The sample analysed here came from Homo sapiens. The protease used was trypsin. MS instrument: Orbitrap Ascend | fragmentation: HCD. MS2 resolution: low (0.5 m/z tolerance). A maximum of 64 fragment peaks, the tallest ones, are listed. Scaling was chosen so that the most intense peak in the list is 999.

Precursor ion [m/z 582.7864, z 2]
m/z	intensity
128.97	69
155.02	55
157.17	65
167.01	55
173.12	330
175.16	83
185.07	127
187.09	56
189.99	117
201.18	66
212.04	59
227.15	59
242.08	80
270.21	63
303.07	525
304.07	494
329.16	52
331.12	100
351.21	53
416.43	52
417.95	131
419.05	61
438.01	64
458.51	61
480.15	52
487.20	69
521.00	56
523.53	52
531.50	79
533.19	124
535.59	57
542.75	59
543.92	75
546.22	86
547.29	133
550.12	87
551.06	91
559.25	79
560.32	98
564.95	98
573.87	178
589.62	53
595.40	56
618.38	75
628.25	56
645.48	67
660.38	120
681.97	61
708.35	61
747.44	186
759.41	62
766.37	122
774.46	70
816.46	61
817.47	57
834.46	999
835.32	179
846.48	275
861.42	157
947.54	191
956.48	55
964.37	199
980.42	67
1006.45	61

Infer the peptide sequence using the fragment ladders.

The precursor appears at m/z 582.7864 with charge 2+; its neutral mass is 1163.558 Da.

Stepping through the y ions from the C-terminus, beginning from water plus a proton (19.018):
y1 175.16: +156.14 = R
y 547.29: +372.13 = a mass that would fit W + W
y 660.38: +113.09 = L/I
y 747.44: +87.06 = S
y 834.46: +87.02 = S
y 947.54: +113.08 = L/I
Last y ion to MH+: 217.03 = C(+57.02) with the terminal +57.02

Reading the b ions from the N-terminus, with a proton (1.007) as the start:
b 331.12: +330.11 = unidentified residues
b 618.38: +287.26 = a mass that would fit M + R, or T + W
b 861.42: +243.04 = a mass that would fit D + K/Q, or E + N, or G + W, or R + S
MH+ minus water minus the last b ion: 285.13 = a mass that would fit E + R, or V + W

Given the precursor mass, the b ion at 861.42 and the y ion at 175.16 break bonds that are 128.99 apart: E

The steps fix (cam)-C(cam)LSSL[243.04 Da]ER, where a mass stands for residues that they leave open. L = Leu or Ile.

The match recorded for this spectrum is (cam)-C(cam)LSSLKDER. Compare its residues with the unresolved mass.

243.04: KD, 243.122 by calculation
Whole peptide: calculated 1163.560 Da, measured 1163.558.

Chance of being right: 90%
Fragment assignments:
ion	m/z
y1-H2O	157.17
y1	175.16
a1	189.99
a2	303.07
b2	331.12
y7²⁺	417.95
b4-H2O	487.20
y4	547.29
parent-H2O²⁺	573.87
b5	618.38
y5	660.38
y6	747.44
y7-H2O	816.46
y7	834.46
y7+i	835.32
b7	861.42
y8	947.54